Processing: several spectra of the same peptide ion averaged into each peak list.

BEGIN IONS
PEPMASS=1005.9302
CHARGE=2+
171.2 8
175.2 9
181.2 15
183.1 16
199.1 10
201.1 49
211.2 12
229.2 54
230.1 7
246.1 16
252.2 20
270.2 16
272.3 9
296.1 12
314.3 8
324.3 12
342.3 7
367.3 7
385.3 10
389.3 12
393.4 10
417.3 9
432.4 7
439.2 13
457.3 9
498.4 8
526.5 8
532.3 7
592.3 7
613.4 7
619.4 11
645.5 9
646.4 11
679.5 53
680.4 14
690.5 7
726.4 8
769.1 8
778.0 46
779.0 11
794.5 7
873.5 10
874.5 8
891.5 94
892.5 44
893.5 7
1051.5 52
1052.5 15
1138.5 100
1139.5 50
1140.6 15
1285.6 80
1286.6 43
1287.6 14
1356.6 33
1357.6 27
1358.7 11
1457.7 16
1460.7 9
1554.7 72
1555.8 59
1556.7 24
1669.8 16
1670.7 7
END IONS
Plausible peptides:
1) EVLDPTAFSC[+57.0215]PDSC[+57.0215]GEAR, 99%
Mods: carbamidomethylation on C10 and carbamidomethylation on C14
Elemental formula: C82H127N23O32S2
Ion assignments:
| m/z | ion |
|---|---|
| 1138.5 | y10 |
| 891.5 | y8 |
| 1285.6 | y11 |
| 1554.7 | y14 |
| 1555.8 | y14 isotope |
| 229.2 | b2 |
| 679.5 | y6 |
| 1051.5 | y9 |
| 1139.5 | y10 isotope |
| 201.1 | a2 |
| 778.0 | y14++ |
| 892.5 | y8 isotope |
| 1286.6 | y11 isotope |
| 1356.6 | y12 |
| 1357.6 | y12 isotope |
| 1457.7 | y13 |
| 1669.8 | y15 |
| 246.1 | y2 |
| 1052.5 | y9 isotope |
| 680.4 | y6 isotope |
| 439.2 | b4-H2O |
| 211.2 | b2-H2O |
| 324.3 | b3-H2O |
| 873.5 | b8 |
| 175.2 | y1 |
| 457.3 | b4 |
| 769.1 | y14-H2O++ |
| 726.4 | b7 |
| 314.3 | a3 |
| 794.5 | y7 |
| 432.4 | y4 |
| 342.3 | b3 |
| 592.3 | y5 |
| 1670.7 | y15 isotope |

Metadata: Organism(s): Zea mays. Ions fragmented via HCD. Low-resolution MS/MS; allow 0.5 m/z on fragment masses.